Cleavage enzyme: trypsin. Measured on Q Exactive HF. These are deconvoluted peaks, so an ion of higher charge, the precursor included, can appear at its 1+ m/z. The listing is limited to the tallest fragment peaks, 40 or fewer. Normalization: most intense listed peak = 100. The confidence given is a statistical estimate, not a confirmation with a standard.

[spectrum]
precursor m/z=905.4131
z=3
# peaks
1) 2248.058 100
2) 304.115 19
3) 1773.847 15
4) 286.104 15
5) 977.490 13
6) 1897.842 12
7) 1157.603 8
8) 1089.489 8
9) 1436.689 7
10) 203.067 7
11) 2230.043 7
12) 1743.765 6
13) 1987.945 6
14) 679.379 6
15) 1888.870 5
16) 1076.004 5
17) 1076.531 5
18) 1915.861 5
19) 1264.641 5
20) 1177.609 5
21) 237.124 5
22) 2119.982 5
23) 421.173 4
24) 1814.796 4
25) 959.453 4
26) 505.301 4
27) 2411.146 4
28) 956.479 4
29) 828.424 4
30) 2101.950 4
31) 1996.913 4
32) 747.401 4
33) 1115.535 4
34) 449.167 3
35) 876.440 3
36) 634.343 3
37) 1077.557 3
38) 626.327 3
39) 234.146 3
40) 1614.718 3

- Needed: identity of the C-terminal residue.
  Lysine, symbol K.

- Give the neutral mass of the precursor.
  Result 2713.217 Da; calc: (m/z − 1.00728) × 3.

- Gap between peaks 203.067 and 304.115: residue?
  The spacing comes out at 101.048. That corresponds to threonine (T), residue mass 101.048.

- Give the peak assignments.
  234.146: y2 +SK | 505.301: y5 +ATV | 634.343: y6 +E | 828.424: y8 +GH | 959.453: y9 +M | 1773.847: y16 | 1888.870: y17 +D | 1987.945: y18 +V | 1076.004: y19(2+) +Y | 2248.058: y20 +P | 2411.146: y21 +Y | 203.067: b2 +SD | 304.115: b3 +T | 2230.043: y20-H2O | 1115.535: y20-H2O(2+) | 286.104: b3-H2O | 449.167: b4-H2O

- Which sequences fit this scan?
  SDTYPYVDVREDDVTMGHEATVSK
Estimated confidence: 0.99
Other candidates: nothing close